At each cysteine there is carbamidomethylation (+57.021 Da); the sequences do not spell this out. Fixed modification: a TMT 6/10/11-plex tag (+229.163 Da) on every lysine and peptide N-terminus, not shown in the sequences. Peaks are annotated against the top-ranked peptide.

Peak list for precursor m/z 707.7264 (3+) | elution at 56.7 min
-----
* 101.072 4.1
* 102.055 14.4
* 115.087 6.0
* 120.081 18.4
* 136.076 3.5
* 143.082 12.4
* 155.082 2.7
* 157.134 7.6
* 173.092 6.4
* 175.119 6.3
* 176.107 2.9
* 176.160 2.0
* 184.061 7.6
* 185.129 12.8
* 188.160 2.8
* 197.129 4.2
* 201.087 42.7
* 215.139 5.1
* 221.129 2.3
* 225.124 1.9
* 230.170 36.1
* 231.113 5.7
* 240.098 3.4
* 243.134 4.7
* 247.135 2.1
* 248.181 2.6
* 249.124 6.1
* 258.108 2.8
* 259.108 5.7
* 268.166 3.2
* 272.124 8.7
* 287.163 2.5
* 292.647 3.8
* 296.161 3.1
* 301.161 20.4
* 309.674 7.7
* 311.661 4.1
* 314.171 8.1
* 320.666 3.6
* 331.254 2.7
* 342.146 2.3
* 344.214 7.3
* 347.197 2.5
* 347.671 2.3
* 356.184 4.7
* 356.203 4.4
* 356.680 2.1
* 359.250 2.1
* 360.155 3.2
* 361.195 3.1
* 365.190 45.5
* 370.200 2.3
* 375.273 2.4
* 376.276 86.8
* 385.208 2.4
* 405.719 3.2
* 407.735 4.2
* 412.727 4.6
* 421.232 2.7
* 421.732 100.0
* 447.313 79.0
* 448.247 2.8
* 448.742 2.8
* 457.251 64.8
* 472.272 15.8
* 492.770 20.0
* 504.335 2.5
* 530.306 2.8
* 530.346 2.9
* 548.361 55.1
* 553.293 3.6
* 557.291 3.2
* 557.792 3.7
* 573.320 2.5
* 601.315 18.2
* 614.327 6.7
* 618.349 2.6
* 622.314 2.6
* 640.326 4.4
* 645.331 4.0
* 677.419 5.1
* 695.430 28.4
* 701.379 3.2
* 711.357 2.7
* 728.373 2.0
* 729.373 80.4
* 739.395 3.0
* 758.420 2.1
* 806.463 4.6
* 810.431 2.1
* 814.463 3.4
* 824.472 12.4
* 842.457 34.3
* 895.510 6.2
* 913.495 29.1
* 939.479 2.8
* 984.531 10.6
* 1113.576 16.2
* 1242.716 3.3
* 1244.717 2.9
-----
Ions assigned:
m/z 376.276: y1
m/z 447.313: y2
m/z 548.361: y3
m/z 695.430: y4
m/z 824.472: y5
m/z 895.510: y6
m/z 344.214: b1
m/z 472.272: b2
m/z 601.315: b3
m/z 729.373: b4
m/z 842.457: b5
m/z 913.495: b6
m/z 984.531: b7
m/z 1113.576: b8
m/z 359.250: y1-NH3
m/z 530.346: y3-H2O
m/z 677.419: y4-H2O
m/z 806.463: y5-H2O
m/z 711.357: b4-H2O
m/z 573.320: a3
m/z 701.379: a4
m/z 814.463: a5
m/z 115.087: AA-CO internal
m/z 143.082: AA internal
m/z 155.082: TA-H2O internal
m/z 157.134: LA-CO internal
m/z 173.092: TA internal
m/z 185.129: LA internal
m/z 201.087: AE internal
m/z 215.139: EL-CO internal
m/z 221.129: FT-CO internal
m/z 225.124: EL-H2O internal
m/z 231.113: FT-H2O internal
m/z 240.098: QE-H2O internal
m/z 243.134: EL internal
m/z 249.124: FT internal
m/z 258.108: QE internal
m/z 272.124: AAE internal
m/z 296.161: AEL-H2O internal
m/z 314.171: AEL internal
m/z 385.208: LAAE internal
m/z 101.072: Q immonium
m/z 102.055: E immonium
m/z 120.081: F immonium
m/z 230.170: whole tag
First choice: NQEQLAAELAEFTAK - 99%
Mass error: +2.6 ppm | Bonds covered: 14 of 14 | Taxon: Mus musculus | Residues whose order the peaks leave open: none
Probable second peptide in the scan: HADSVAELGEQIDNLQR, 3+, precursor 708.70. Ions: y1 175.119, y4 530.306, b3 553.293, b4 640.326, y5 645.331, b5 739.395, y6 758.420, b6 810.431, b7 939.479

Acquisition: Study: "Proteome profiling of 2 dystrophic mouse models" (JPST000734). The material is from Mus musculus. Sample details: strain: C57BL/6 background; material: tibialis anterior muscle; health: mixed: healthy and Duchenne muscular dystrophy models; time: 16 weeks of age; multiplexed genotypes: wild type, mdx, mdx52 (3 mice each); fraction: IEF fraction 34. enzyme=trypsin. The measurements used Q Exactive as the mass spectrometer and HCD for fragmentation.